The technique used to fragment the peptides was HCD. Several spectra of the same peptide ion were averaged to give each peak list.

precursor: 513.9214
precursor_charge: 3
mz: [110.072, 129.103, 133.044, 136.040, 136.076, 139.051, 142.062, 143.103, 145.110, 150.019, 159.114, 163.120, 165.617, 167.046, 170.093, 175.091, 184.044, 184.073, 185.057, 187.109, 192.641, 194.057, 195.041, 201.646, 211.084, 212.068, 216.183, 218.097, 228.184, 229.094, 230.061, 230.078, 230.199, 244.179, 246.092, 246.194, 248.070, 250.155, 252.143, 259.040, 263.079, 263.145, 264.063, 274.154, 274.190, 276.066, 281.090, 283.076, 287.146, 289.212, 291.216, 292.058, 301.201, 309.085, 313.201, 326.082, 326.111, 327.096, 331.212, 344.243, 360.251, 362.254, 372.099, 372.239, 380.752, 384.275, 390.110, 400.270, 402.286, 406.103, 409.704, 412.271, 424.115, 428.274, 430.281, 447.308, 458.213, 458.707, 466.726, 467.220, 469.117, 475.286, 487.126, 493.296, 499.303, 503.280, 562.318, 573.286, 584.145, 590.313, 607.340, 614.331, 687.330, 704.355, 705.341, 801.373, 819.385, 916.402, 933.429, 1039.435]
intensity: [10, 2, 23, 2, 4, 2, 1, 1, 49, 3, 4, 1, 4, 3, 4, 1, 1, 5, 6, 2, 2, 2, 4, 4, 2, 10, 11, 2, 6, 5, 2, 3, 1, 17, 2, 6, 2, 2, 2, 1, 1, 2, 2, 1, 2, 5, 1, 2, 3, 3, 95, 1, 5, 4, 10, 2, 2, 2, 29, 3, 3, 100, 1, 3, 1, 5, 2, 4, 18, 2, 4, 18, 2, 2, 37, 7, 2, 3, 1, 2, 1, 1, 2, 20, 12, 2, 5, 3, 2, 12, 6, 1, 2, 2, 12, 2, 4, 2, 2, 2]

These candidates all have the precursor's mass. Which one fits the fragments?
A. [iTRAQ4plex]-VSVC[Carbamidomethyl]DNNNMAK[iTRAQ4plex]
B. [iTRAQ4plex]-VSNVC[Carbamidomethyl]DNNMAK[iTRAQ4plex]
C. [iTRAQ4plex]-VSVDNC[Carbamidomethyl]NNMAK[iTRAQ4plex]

Answer: A, [iTRAQ4plex]-VSVC[Carbamidomethyl]DNNNMAK[iTRAQ4plex]. Matched b and y ions: 11 for A, 9 for B and 9 for C.

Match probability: 0.99
Annotated peaks: 291.216 = y1 +K[iTRAQ4plex] | 362.254 = y2 +A | 493.296 = y3 +M | 607.340 = y4 +N | 244.179 = b1 +[iTRAQ4plex]-V | 331.212 = b2 +S | 430.281 = b3 +V | 590.313 = b4 +C[Carbamidomethyl] | 705.341 = b5 +D | 819.385 = b6 +N | 933.429 = b7 +N | 274.190 = y1-NH3 | 344.243 = y2-H2O | 475.286 = y3-H2O | 704.355 = y5-NH3 | 409.704 = y6-NH3 2+ | 466.726 = y7-H2O 2+ | 467.220 = y7-NH3 2+ | 313.201 = b2-H2O | 412.271 = b3-H2O | 687.330 = b5-H2O | 801.373 = b6-H2O | 916.402 = b7-NH3 | 216.183 = a1 | 402.286 = a3 | 562.318 = a4 | 159.114 = SV-CO internal | 187.109 = SV internal | 218.097 = NM-CO internal | 229.094 = NN internal | 230.078 = DN internal | 246.092 = NM internal | 248.070 = C[Carbamidomethyl]D-CO internal | 276.066 = C[Carbamidomethyl]D internal | 390.110 = C[Carbamidomethyl]DN internal | 133.044 = imm. C(cam) | 145.110 = cleaved tag